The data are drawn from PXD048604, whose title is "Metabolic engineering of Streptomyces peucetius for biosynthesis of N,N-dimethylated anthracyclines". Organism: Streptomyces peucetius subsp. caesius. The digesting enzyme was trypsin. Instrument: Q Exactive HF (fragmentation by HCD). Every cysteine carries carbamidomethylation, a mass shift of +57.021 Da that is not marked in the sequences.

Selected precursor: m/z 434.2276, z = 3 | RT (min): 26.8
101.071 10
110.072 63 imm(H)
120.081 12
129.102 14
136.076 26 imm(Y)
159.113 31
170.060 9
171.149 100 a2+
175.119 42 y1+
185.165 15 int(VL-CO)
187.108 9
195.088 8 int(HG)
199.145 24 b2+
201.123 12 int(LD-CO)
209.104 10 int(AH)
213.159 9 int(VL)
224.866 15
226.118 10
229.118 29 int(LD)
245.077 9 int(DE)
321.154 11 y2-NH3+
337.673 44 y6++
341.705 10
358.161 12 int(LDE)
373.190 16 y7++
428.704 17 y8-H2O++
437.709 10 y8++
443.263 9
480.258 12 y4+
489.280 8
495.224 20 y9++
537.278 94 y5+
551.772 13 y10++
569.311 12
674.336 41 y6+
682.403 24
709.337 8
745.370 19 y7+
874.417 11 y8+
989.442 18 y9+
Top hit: VVLDEAHGAAYR, probability 99%
Chemical formula: C57H89N17O18 | Theoretical neutral mass: 1299.6571 Da | Intensity explained: 79% | Bonds covered: 8 of 11 | Precursor neutral mass: 1299.661 Da | Stretches of unproven order: A9-Y11